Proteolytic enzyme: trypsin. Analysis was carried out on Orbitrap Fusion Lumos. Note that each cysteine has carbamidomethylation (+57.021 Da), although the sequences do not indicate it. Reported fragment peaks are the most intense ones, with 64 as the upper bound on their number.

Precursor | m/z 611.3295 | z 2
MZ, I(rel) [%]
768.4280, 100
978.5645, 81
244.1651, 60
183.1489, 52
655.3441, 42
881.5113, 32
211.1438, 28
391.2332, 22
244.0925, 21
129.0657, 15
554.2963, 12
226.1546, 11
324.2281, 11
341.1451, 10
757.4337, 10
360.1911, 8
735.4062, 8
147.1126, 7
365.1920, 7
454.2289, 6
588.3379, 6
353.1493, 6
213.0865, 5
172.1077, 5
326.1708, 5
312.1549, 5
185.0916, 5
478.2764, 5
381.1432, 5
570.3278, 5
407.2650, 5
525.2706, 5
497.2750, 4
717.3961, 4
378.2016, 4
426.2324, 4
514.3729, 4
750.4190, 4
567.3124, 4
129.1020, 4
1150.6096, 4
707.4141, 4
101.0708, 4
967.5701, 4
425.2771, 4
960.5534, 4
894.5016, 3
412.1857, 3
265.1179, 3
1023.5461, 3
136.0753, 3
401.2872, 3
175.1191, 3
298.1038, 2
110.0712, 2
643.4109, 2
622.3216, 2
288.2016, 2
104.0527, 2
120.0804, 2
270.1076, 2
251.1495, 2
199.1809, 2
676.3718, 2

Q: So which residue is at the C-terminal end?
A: K, that is, lysine.

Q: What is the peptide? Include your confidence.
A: AGDPILTYFPK, confident

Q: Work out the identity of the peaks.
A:
y6: 768.4280
y8: 978.5645
y2: 244.1651
PI-CO internal: 183.1489
y5: 655.3441
y7: 881.5113
PI internal: 211.1438
y3: 391.2332
b3: 244.0925
b2: 129.0657
y4: 554.2963
y2-H2O: 226.1546
PIL internal: 324.2281
b4: 341.1451
LTY-H2O internal: 360.1911
PILTYF internal: 735.4062
y1: 147.1126
b5: 454.2289
PILTY internal: 588.3379
DP internal: 213.0865
DPI internal: 326.1708
DP-CO internal: 185.0916
LTYF internal: 525.2706
LTY internal: 378.2016
a5: 426.2324
y6-H2O: 750.4190
b6: 567.3124
y1-H2O: 129.1020
y10: 1150.6096
a2: 101.0708
PILT internal: 425.2771
y8-H2O: 960.5534
TYF internal: 412.1857
TY internal: 265.1179
immonium Y: 136.0753
immonium F: 120.0804
GDP internal: 270.1076

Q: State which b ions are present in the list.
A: b2, b3, b4, b5 and b6.